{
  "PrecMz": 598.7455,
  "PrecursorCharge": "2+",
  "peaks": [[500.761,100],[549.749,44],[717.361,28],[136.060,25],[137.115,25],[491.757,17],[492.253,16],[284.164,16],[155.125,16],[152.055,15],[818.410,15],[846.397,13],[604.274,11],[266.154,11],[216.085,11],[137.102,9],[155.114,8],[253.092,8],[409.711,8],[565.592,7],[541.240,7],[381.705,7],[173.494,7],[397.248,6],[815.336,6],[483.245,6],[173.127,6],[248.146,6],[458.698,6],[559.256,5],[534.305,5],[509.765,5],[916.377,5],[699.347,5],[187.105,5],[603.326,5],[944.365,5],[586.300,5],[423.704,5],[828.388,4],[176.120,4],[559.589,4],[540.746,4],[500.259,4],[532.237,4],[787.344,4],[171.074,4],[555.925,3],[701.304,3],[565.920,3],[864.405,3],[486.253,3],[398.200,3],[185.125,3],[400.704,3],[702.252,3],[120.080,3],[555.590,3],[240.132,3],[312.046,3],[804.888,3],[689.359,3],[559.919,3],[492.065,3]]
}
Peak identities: y1-H2O at 137.115, y1 at 155.125, a2 at 253.092, y2-H2O at 266.154, y2 at 284.164, y3 at 397.248, b4-H3PO4 at 398.200, y7-H3PO4++ at 409.711, y7++ at 458.698, y4 at 534.305, p-H3PO4++ at 549.749, y5-H3PO4 at 603.326, y5 at 701.304, b6-H3PO4 at 702.252, y6-H3PO4 at 717.361, y6 at 815.336, y7-H3PO4 at 818.410, y7 at 916.377, b8-H3PO4 at 944.365
Likeliest peptide: S[Phospho]LTNS[Phospho]HLEK[Label:13C(6)15N(2)]
Est. probability: 0.99
Alternative assignments: -
Modifications: phosphorylation on S1, phosphorylation on S5 and a heavy SILAC label on K9
Chemical formula: C37[13C]6H75N11[15N]2O22P2
Theoretical neutral mass: 1195.4767 Da
Precursor mass error: -0.2 ppm
Matched intensity: 37%
Bonds covered: 7 of 8
Source protein: Sodium-coupled neutral amino acid symporter 1 (SLC38A1, Q9H2H9)
Position in protein: 52-60
Residues the ladder does not order: S1-L2

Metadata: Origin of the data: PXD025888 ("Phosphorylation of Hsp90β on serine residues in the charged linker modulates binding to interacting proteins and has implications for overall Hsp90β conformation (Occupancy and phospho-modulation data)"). Origin (species): Homo sapiens. The instrument in this experiment was Orbitrap Fusion.